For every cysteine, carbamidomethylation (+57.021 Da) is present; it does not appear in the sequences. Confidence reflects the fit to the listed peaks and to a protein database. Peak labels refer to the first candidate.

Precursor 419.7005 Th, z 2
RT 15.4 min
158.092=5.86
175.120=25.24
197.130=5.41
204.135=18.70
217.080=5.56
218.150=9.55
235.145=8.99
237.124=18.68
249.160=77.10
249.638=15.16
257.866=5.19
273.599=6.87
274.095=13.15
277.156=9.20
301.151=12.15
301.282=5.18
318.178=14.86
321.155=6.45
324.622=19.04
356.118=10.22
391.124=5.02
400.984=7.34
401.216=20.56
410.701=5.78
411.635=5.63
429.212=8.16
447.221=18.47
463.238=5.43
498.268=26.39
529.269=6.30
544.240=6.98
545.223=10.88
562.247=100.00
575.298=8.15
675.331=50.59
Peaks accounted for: {"y2": 204.135, "y3": 318.178, "y4": 447.221, "y5": 562.247, "y6": 675.331, "b2": 277.156, "y3-NH3": 301.151, "y4-H2O": 429.212, "y5-H2O": 544.240, "y5-NH3": 545.223, "a2": 249.160}
Likeliest peptide: YLDENGK
Confidence in the match: firm, 99%
Calculated monoisotopic mass: 837.3868 Da
Matched intensity: 57%
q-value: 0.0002
Residues the ladder does not order: G6-K7

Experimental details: Species: Aquifex aeolicus. Shotgun proteomic profiling of the chemolithoautotrophic hyperthermophile Aquifex aeolicus grown on hydrogen, thiosulfate and CO2, to check which carbon fixation enzymes (reverse TCA cycle, putative Wood-Ljungdahl-like pathway) are produced. These two runs are duplicate total-protein extracts prepared with the S-Trap method; there is no experimental contrast. Experimental condition: strain: VF5; material: cells; medium: SME mineral medium with H2/CO2 and thiosulfate; time: late exponential phase; extract: soluble fraction. Digestion of the proteins employed trypsin. Measured on Q Exactive (HCD).